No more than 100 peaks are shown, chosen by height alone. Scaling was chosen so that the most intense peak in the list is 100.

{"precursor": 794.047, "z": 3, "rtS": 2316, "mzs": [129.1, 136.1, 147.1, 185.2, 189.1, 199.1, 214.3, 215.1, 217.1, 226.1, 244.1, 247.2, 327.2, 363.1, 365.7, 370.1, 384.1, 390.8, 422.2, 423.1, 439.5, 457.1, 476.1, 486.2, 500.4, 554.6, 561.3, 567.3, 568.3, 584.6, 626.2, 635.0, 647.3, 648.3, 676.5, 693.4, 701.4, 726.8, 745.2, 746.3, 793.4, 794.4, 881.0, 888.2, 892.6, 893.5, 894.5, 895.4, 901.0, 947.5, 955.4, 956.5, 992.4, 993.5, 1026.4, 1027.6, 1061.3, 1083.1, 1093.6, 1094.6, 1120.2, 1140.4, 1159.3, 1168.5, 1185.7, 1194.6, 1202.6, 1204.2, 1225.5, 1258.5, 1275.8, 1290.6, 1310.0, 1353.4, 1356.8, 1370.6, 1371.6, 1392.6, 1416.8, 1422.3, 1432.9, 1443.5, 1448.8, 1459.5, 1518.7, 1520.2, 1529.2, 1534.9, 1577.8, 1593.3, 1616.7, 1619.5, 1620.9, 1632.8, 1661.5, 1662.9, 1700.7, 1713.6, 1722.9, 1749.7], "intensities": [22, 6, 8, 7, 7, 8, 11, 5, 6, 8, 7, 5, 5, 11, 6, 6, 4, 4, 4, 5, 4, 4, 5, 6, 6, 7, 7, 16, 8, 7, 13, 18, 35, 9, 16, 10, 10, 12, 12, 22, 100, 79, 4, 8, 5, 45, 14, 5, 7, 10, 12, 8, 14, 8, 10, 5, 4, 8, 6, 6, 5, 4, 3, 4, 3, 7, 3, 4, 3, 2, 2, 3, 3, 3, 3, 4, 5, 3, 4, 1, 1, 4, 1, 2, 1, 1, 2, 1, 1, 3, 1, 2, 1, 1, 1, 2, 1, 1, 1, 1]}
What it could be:
#1 NKENDENSGPTTTVFVGNISEK	firm, 99%
Molecular formula: C99H158N28O40 | Monoisotopic mass: 2379.1190 Da | Explained intensity: 28% | Bond coverage: 13 of 21 | Neutral mass: 2379.119 Da
Labelled peaks:
  147.1 y1
  363.1 y3
  476.1 y4
  647.3 y6
  746.3 y7
  893.5 y8
  992.4 y9
  1093.6 y10
  1194.6 y11
  1392.6 y13
  486.2 b4
  365.7 b6 2+
  423.1 b7 2+
  129.1 y1-H2O
  1632.8 y16-H2O
  226.1 b2-NH3
  1168.5 b11-H2O
  1370.6 b13-H2O
  894.5 y8 M+1
  993.5 y9 M+1

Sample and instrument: Species: Xenopus laevis. The sample: material: egg extract; extract: biotinylated H3.3 N-terminal tail peptide pull-down, streptavidin beads. The protease used was trypsin. Measured on Orbitrap Fusion (HCD). Fragment tolerance: 0.5 m/z.